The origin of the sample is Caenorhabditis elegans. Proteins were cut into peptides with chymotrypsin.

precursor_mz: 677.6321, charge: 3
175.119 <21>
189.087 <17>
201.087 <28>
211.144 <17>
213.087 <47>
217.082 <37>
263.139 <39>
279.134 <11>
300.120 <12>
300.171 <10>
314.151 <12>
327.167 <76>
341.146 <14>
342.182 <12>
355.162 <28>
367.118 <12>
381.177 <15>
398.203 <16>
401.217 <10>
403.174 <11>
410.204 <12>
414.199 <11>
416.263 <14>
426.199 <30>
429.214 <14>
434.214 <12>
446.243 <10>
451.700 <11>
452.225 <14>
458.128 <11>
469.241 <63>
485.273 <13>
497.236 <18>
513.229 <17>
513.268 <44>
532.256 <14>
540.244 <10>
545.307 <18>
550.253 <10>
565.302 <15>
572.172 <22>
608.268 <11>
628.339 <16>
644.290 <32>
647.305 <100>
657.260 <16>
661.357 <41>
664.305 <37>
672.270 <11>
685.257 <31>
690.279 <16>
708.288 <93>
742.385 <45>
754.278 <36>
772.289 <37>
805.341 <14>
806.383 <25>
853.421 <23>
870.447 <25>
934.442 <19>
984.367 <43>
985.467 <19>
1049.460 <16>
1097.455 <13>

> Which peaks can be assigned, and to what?
* 175.119 = y1 +R
* 416.263 = y3 +QI
* 545.307 = y4 +E
* 806.383 = y6 +NM[+15.9949]
* 934.442 = y7 +Q
* 458.128 = b3 +C[+57.0215]C[+57.0215]H
* 572.172 = b5 +GG
* 685.257 = b6 +L
* 772.289 = b7 +S
* 984.367 = b9 +PD
* 1097.455 = b10 +L
* 628.339 = y5-64
* 742.385 = y6-64
* 870.447 = y7-64
* 754.278 = b7-18
* 657.260 = a6

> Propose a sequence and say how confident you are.
* C[+57.0215]C[+57.0215]HGGLSPDLQNM[+15.9949]EQIR (very strong)

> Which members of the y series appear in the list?
y1, y3, y4, y6 and y7.

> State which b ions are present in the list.
b3, b5, b6, b7, b9 and b10.